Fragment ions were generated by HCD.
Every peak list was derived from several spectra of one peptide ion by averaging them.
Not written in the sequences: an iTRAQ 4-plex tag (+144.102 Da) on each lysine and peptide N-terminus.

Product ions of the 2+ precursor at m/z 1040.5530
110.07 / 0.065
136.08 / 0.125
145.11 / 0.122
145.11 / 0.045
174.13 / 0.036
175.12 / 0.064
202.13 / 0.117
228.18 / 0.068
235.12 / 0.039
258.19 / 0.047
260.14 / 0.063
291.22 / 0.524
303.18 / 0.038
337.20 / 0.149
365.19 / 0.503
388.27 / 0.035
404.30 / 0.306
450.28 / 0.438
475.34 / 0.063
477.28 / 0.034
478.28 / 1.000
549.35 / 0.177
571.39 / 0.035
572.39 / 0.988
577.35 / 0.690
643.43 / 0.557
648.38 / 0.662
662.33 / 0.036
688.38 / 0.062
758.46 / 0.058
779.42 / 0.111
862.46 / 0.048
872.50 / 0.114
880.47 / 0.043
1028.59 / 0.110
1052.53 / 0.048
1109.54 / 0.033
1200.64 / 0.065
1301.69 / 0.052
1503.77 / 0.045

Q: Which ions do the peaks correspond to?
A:
* 291.22 = y1 +K
* 404.30 = y2 +L
* 475.34 = y3 +A
* 572.39 = y4 +P
* 643.43 = y5 +A
* 758.46 = y6 +D
* 872.50 = y7 +N
* 1028.59 = y9 +GV
* 1200.64 = y11 +GD
* 1301.69 = y12 +T
* 1503.77 = y14 +AM
* 202.13 = b1 +G
* 365.19 = b2 +Y
* 478.28 = b3 +L
* 577.35 = b4 +V
* 648.38 = b5 +A
* 779.42 = b6 +M
* 880.47 = b7 +T
* 1052.53 = b9 +GD
* 1109.54 = b10 +G
* 862.46 = b7-H2O
* 174.13 = a1
* 337.20 = a2
* 450.28 = a3
* 549.35 = a4
* 136.08 = immonium Y
* 145.11 = intact tag

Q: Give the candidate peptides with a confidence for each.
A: GYLVAMTGDGVNDAPALK
P(correct): 99%

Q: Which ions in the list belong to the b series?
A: b1, b2, b3, b4, b5, b6, b7, b9 and b10.

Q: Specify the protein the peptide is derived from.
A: P-type sodium-transporting ATPase4 (ATP4, A0A143ZZK9), residues 857 to 874.

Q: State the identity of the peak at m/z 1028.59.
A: m/z: 1028.59 | Ion: y9 | Description: the last 9 residues (GVNDAPALK), charge 1+